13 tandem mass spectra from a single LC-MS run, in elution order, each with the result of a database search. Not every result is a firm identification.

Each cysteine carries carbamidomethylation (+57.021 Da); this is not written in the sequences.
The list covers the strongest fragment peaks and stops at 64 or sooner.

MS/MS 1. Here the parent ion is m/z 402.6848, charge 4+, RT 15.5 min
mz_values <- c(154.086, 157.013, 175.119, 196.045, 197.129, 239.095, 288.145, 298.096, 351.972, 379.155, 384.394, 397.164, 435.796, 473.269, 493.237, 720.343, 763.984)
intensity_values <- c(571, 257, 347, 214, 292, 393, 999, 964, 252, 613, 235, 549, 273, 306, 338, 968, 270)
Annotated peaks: 175.119 y1, 197.129 int. VP, 298.096 b2, 379.155 b10+++, 397.164 b3, 493.237 y9++, 720.343 y6
Proposed peptide: HCVPEGAHSCGQIR
Confidence in the match: good
Other possibilities: nothing close
Modified residues: only the fixed ones
Mass error: +0.5 ppm
Bonds covered: 6 of 13
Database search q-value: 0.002
From protein: Vitamin K-dependent protein C (proc, A0A1S3LUK3)
Location: 164-177
Taxon: Salmo salar
Stretches of unproven order: H1-C2, P4-E5, G6-H8, S9-C10, G11-I13

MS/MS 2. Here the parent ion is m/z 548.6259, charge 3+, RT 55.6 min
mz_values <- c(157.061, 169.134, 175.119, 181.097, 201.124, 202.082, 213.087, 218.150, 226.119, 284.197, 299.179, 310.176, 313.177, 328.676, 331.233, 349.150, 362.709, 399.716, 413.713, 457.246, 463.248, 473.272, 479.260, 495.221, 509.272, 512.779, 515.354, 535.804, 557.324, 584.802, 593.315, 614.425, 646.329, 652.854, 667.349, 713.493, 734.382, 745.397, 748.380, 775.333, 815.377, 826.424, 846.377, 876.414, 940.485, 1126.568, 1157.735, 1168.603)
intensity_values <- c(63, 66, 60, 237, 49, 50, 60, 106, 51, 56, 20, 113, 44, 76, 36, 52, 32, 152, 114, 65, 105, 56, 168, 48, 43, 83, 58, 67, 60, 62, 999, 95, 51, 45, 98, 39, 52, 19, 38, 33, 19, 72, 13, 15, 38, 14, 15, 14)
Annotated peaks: 310.176 y2, 457.246 y3, 479.260 b8++, 535.804 b9++, 584.802 b10-NH3++, 593.315 b10++, 667.349 y5-H2O, 734.382 y12-H2O++, 748.380 b12++, 940.485 b8-NH3, 1168.603 b10-NH3
Proposed peptide: RRELTATELDFYK via the M+2 peak
Confidence in the match: good
Other possibilities: nothing close
Modified residues: none
Bonds covered: 5 of 12
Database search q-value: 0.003
Stretches of unproven order: R1-E8

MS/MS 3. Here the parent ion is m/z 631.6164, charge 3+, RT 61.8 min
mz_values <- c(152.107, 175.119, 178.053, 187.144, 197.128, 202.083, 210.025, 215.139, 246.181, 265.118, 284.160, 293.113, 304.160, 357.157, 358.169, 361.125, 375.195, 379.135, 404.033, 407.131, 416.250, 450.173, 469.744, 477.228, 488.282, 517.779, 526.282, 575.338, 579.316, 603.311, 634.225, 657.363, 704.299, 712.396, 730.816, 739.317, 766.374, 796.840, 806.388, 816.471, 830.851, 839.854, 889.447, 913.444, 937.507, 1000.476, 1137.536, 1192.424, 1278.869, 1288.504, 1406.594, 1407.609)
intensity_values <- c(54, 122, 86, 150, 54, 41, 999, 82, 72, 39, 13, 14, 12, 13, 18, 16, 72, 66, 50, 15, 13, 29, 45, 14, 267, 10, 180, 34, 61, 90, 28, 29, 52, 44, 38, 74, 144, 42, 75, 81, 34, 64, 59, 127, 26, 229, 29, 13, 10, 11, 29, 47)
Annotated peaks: 175.119 y1, 187.144 a2, 197.128 b2-H2O, 202.083 int. SN, 215.139 b2, 284.160 b3-H2O, 304.160 y2, 358.169 y3-NH3, 375.195 y3, 407.131 int. GN(-17.03)DH, 488.282 y4, 603.311 y5, 730.816 y13-NH3++, 739.317 y13++, 766.374 y6, 830.851 y15-H2O++, 839.854 y15++, 913.444 y7, 1000.476 y8, 1137.536 y9, 1406.594 y12, 1407.609 y12 iso1
Proposed peptide: LTSNAGN(-17.03)DHSFYDLAER
Confidence in the match: fair
Other possibilities: nothing close

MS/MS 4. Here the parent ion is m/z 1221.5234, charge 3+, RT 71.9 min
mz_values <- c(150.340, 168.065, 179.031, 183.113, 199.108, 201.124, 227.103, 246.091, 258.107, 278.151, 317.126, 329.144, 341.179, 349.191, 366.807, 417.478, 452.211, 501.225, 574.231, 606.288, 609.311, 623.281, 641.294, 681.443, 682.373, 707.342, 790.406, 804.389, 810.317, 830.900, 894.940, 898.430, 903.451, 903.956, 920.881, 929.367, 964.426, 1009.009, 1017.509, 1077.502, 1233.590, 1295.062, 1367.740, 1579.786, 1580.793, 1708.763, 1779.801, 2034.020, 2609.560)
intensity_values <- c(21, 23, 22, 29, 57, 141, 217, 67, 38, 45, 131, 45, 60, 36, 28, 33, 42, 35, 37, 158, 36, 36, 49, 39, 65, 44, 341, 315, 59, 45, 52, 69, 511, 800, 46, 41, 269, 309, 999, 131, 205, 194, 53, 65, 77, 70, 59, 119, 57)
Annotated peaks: 246.091 b2, 258.107 int. EAG, 317.126 b3, 329.144 int. AQE, 501.225 int. QEKD, 574.231 b5, 606.288 y5, 707.342 y6, 804.389 y7, 929.367 b8-NH3, 964.426 y8, 1077.502 y9, 1233.590 y11, 1295.062 y24++, 1708.763 y15, 1779.801 y16
Proposed peptide: (+43.01)-AMAQEKDEQPEAGGCTHASEQMGVLCPTGCELK
Confidence in the match: speculative
Other possibilities: nothing close

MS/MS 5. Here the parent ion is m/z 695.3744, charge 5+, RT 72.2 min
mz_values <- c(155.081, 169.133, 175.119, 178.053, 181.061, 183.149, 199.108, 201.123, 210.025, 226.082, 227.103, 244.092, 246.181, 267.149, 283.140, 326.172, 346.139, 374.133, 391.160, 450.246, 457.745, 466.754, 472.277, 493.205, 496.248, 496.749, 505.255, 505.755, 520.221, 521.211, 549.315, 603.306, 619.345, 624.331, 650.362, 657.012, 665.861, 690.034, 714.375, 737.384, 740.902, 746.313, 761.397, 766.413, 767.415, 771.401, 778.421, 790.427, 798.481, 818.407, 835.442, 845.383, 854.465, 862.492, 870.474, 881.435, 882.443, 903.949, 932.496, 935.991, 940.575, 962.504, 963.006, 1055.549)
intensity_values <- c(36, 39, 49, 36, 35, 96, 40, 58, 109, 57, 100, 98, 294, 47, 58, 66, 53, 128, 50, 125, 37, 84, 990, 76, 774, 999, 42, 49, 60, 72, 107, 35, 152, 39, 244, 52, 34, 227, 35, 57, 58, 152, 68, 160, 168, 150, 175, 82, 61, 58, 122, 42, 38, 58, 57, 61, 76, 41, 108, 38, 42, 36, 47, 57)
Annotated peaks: 175.119 y1, 450.246 y3, 457.745 y8-H2O++, 466.754 y8++, 549.315 y4, 650.362 y5, 740.902 b12++, 761.397 y6-NH3, 778.421 y6, 835.442 y7, 854.465 b14++, 932.496 y8, 962.504 b16++, 963.006 b16++ iso1
Proposed peptide: KVMIKPYKPM(+15.99)TFVQTDKPIYNPGQTVQFR via the M+2 peak
Confidence in the match: tentative
Other possibilities: KVM(+15.99)IKPYKPMTFVQTDKPIYNPGQTVQFR via the M+2 peak (speculative)
The fragments leave the site open.
From protein: Alpha-2-macroglobulin (LOC106580921, A0A1S3NRT6)
Location: 117-145
Taxon: Salmo salar

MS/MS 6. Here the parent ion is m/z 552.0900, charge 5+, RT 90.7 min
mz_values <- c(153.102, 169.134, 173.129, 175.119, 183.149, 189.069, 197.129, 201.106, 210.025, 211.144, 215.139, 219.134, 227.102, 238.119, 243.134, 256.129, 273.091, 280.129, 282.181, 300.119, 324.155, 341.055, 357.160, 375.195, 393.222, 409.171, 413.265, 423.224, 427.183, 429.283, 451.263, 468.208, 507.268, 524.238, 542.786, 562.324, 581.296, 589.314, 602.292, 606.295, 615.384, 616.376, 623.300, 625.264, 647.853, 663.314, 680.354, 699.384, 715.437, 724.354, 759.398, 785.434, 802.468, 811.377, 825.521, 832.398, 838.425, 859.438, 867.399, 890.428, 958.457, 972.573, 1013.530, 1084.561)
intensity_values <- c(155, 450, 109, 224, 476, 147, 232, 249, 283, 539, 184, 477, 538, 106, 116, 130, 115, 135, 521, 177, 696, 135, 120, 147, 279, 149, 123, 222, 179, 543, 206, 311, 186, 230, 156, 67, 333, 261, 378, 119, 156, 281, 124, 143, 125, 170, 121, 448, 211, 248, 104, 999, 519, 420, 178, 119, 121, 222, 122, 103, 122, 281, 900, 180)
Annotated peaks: 238.119 int. SPA-H2O, 256.129 int. SPA, 280.129 b3-H2O, 282.181 int. PAI, 300.119 int. PDS, 324.155 int. PEP, 357.160 int. PVC, 393.222 y7++, 409.171 b4-H2O, 423.224 int. PEPV, 427.183 b4, 429.283 y4, 468.208 int. PDSPA, 507.268 y9++, 524.238 b5, 542.786 y10++, 581.296 int. PDSPAI, 589.314 y5, 623.300 b6, 647.853 y12++, 785.434 y7, 1013.530 y9, 1084.561 y10
Proposed peptide: EAPEPVPDSPAIVSAPLAPMPVCPGKK via the M+2 peak
Confidence in the match: good
Other possibilities: nothing close
Modified residues: only the fixed ones
Bonds covered: 9 of 26
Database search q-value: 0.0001
From protein: Alpha-2-HS-glycoprotein 2 (ahsg2, A0A1S3R078)
Location: 349-375
Taxon: Salmo salar
Stretches of unproven order: E1-E4, P7-A15, P16-L17, P19-M20, P21-V22, P24-K27

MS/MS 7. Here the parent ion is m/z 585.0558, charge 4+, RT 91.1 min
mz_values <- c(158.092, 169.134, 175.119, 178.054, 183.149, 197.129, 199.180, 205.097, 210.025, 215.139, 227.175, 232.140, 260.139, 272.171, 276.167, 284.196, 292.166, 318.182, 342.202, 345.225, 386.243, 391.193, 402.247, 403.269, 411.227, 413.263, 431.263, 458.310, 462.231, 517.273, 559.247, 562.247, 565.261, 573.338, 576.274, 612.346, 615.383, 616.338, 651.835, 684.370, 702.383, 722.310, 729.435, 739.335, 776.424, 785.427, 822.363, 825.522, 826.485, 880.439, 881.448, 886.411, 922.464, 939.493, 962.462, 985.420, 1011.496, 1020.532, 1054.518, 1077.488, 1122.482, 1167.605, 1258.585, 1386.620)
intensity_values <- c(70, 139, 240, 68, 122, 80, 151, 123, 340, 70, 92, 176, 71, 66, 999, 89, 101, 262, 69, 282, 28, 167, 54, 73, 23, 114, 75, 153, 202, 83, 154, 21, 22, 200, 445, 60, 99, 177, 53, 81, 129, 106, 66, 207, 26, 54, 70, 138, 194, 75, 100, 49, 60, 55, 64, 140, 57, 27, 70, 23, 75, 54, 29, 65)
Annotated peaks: 158.092 y1-NH3, 175.119 y1, 205.097 b2, 276.167 y2, 284.196 int. GIL, 318.182 b3, 342.202 int. LLD, 391.193 y3, 403.269 a4, 431.263 b4, 462.231 y4, 559.247 y5-NH3, 576.274 y5, 722.310 y6-NH3, 739.335 y6, 886.411 y7
Proposed peptide: FGILLDYKKGEVSFYNADTR via the M+1 peak
Confidence in the match: firm
Other possibilities: nothing close
Modified residues: none
Bonds covered: 10 of 19
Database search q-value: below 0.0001
From protein: Leucine-rich repeat-containing protein DDB_G0290503 isoform X1 (LOC106569441, A0ABM3CUI0)
Location: 2259-2278
Taxon: Salmo salar
Stretches of unproven order: F1-G2, L5-S13

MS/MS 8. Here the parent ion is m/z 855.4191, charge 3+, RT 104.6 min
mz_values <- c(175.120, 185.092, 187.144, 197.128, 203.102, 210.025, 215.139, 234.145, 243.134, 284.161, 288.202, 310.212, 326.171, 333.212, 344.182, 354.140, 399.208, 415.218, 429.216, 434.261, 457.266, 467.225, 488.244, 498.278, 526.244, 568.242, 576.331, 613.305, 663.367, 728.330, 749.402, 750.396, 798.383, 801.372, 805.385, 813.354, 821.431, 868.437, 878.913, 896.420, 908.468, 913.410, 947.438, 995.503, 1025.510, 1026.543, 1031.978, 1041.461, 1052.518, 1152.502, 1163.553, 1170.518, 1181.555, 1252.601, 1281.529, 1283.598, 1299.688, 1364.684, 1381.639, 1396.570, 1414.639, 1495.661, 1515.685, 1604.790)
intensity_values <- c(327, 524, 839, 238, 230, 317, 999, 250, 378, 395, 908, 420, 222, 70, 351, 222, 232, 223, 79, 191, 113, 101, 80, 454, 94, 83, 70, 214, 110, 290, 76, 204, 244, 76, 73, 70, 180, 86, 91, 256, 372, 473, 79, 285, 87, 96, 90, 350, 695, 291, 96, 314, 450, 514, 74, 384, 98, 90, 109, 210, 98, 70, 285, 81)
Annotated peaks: 175.120 y1, 185.092 b2-H2O, 203.102 b2, 284.161 b3-H2O, 326.171 int. TLE-H2O, 344.182 int. TLE, 399.208 y3, 457.266 int. TLEL, 498.278 y4, 613.305 y5, 798.383 y7, 878.913 y15++, 913.410 y8, 1041.461 y9, 1152.502 y10-H2O, 1170.518 y10, 1283.598 y11, 1414.639 y12, 1515.685 y13
Proposed peptide: TTVYTLELQTMLEQN(+0.98)ANDVSHR
Confidence in the match: tentative
Other possibilities: TTVYTLELQTMLEQNAN(+0.98)DVSHR (tentative)
The fragments leave the site open.
From protein: Apolipoprotein Ea (apoea, A0A1S3M355)
Location: 120-141
Taxon: Salmo salar

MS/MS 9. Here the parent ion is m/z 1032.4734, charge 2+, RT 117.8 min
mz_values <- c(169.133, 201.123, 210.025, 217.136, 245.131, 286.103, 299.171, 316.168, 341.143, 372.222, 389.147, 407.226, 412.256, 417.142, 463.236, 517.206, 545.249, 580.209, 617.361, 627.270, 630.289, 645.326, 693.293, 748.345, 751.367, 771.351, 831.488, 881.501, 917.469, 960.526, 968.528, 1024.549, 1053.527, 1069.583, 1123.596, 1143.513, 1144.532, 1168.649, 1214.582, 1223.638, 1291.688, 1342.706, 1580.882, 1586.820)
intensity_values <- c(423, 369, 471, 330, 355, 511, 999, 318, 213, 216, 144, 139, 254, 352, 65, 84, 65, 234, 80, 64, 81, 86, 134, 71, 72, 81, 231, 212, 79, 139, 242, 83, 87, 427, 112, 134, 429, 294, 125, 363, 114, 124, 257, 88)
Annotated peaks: 286.103 b3, 389.147 a4, 407.226 y3, 417.142 b4, 580.209 b5, 693.293 b6, 1144.532 y9
Proposed peptide: (+26.02)-DSGMYLVQPDSFYQPYK
Confidence in the match: tentative
Other possibilities: nothing close

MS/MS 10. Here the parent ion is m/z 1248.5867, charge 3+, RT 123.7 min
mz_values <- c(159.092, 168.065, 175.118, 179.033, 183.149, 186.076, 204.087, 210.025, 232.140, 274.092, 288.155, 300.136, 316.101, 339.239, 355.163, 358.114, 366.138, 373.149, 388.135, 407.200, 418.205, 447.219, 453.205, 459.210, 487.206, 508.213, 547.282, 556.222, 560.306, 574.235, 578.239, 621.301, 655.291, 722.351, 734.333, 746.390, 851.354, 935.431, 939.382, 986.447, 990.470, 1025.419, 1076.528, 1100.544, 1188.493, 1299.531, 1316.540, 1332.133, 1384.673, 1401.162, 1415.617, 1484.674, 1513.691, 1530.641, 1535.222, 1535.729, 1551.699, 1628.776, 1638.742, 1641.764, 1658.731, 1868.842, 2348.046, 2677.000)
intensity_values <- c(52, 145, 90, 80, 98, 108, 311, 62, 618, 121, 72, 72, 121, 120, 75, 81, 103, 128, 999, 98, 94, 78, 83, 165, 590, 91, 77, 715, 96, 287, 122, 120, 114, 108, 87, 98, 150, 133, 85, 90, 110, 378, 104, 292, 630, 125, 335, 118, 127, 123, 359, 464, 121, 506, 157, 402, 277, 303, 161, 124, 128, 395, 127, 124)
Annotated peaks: 159.092 immonium W, 447.219 y4, 453.205 b7++, 560.306 y5, 746.390 y6, 986.447 y17++, 1551.699 y13, 1638.742 y14
Proposed peptide: VDFNKDWIQYKEGFGYLSPDDTTEFWLGNEK via the M+2 peak
Confidence in the match: tentative
Other possibilities: nothing close

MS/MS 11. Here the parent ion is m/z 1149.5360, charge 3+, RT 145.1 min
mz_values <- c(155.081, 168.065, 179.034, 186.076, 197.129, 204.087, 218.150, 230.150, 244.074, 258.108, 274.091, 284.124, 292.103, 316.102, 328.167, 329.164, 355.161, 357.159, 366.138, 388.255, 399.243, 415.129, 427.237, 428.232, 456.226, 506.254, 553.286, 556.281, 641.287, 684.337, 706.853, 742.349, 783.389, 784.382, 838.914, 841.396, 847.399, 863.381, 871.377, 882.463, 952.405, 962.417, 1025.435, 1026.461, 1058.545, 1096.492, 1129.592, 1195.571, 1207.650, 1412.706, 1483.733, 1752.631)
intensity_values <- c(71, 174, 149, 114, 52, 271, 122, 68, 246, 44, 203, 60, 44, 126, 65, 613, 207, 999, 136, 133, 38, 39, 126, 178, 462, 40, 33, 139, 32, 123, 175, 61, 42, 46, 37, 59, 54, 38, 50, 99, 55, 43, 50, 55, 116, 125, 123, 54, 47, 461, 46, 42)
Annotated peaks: 155.081 int. PG, 197.129 int. VP, 218.150 y2, 244.074 b2, 258.108 int. EQ, 284.124 int. PGE, 328.167 int. PVM, 329.164 a3, 355.161 int. APGE, 357.159 b3, 388.255 y4, 427.237 int. VPVM, 428.232 a4, 456.226 b4, 553.286 b5, 556.281 int. PVMVE, 684.337 int. PVMVEQ, 706.853 y14++, 783.389 b7, 882.463 b8, 1058.545 y10, 1129.592 y11, 1412.706 y14, 1483.733 y15
Proposed peptide: (+26.02)-CGLVPVMVEQYDADLCSAPGEASSYYAVAVAK
Confidence in the match: tentative
Other possibilities: nothing close

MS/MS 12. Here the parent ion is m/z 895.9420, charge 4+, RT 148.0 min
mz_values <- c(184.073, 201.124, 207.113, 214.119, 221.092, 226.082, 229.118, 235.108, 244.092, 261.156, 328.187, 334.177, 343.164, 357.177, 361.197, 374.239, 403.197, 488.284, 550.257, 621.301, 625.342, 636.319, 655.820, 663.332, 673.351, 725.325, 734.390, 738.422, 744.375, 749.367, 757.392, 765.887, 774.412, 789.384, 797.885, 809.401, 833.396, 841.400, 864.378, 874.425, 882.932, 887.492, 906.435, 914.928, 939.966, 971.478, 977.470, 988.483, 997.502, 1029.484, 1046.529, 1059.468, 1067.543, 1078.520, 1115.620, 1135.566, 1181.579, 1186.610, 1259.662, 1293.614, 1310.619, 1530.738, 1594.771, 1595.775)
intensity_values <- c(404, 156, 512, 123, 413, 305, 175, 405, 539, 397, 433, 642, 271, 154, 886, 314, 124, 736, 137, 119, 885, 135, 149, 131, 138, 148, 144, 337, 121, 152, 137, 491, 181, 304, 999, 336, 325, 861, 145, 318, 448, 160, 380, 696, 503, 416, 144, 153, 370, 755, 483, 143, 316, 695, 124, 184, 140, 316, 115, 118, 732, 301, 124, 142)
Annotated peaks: 201.124 int. LS, 207.113 int. SF-CO, 214.119 int. VN, 221.092 b2, 226.082 int. NE-H2O, 229.118 int. EV, 235.108 int. SF, 244.092 int. NE, 261.156 y2, 328.187 int. IVD, 334.177 b3, 343.164 int. EVN, 357.177 int. NEI, 374.239 y3, 488.284 y4, 625.342 y5, 734.390 b7-H2O, 738.422 y6, 749.367 y13++, 765.887 y14-CH4SO++, 789.384 y14-NH3++, 797.885 y14++, 809.401 y15-CH4SO++, 841.400 y15++, 882.932 y16-CH4SO++, 906.435 y16-NH3++, 914.928 y16++, 971.478 y17++, 1046.529 y19-CH4SO++, 1067.543 b10, 1078.520 y19++, 1181.579 b11, 1293.614 b12-NH3, 1310.619 b12, 1594.771 y14, 1595.775 y14 iso1
Proposed peptide: YGILSFASEVNEIVDIFSPSSHSDM(+15.99)VLHNLNK via the M+2 peak
Confidence in the match: good
Other possibilities: YGILSFASEVNEIVDIFSPSSH(+15.99)SDMVLHNLNK via the M+2 peak (speculative)
The fragments leave the site open.
Modified residues: oxidation on M25
Bonds covered: 16 of 31
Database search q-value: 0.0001
From protein: C3/C5 convertase (LOC106569366, A0ABM3CUK0)
Location: 296-327
Taxon: Salmo salar
Stretches of unproven order: Y1-G2, L4-V10, V14-D15, S20-V26, N31-K32

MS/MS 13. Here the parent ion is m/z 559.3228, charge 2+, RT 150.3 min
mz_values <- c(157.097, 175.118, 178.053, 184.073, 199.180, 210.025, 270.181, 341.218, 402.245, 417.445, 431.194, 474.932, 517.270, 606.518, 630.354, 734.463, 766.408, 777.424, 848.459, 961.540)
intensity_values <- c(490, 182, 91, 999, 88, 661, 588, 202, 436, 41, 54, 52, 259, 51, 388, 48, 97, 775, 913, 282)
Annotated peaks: 157.097 b1, 175.118 y1, 270.181 b2, 341.218 b3, 402.245 y3, 517.270 y4, 630.354 y5, 777.424 y6, 848.459 y7, 961.540 y8
Proposed peptide: (+43.01)-IIAFIDQVR
Confidence in the match: good
Other possibilities: nothing close
Modified residues: carbamylation on the N-terminus
Mass error: +1.7 ppm
Bonds covered: 7 of 8
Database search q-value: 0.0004
From protein: Apolipoprotein B-100 (apoba, A0A1S3SQ44)
Location: 2597-2605
Taxon: Salmo salar
Stretches of unproven order: Q7-V8

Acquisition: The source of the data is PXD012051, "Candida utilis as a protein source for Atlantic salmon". The sample is from Salmo salar. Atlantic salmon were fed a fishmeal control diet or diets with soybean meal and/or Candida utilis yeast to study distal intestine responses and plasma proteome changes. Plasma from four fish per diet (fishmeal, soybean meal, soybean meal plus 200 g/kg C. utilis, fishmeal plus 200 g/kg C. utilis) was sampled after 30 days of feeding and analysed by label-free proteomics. Experimental condition: material: blood plasma. The proteins were cleaved with trypsin. The spectra were recorded on Q Exactive.